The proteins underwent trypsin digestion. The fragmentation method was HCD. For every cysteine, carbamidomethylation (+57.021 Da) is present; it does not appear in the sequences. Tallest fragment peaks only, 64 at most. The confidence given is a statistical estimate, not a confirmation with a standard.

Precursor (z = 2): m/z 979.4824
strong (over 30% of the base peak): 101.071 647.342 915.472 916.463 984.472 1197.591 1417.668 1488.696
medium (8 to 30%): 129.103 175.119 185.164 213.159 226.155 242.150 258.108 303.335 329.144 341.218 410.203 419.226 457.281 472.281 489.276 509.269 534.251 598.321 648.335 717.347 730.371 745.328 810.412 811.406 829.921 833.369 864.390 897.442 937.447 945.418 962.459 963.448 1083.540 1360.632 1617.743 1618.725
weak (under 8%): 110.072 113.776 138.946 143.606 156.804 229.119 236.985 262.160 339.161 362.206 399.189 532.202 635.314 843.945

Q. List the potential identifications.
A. VLQEAGYNVSSYGTGSAVR
Confidence: confident, 99%
Lower-ranked matches: none in contention

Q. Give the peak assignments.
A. immonium Q (101.071) | y1 (175.119) | a2 (185.164) | b2 (213.159) | internal LQ (242.150) | internal QE (258.108) | internal QEA (329.144) | b3 (341.218) | y5 (489.276) | b6 (598.321) | y7 (647.342) | y8 (810.412) | y9 (897.442) | y10 (984.472) | y11 (1083.540) | y12 (1197.591) | y13 (1360.632) | y14 (1417.668) | y15 (1488.696) | y16 (1617.743)

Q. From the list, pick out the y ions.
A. y1, y5, y7, y8, y9, y10, y11, y12, y13, y14, y15 and y16.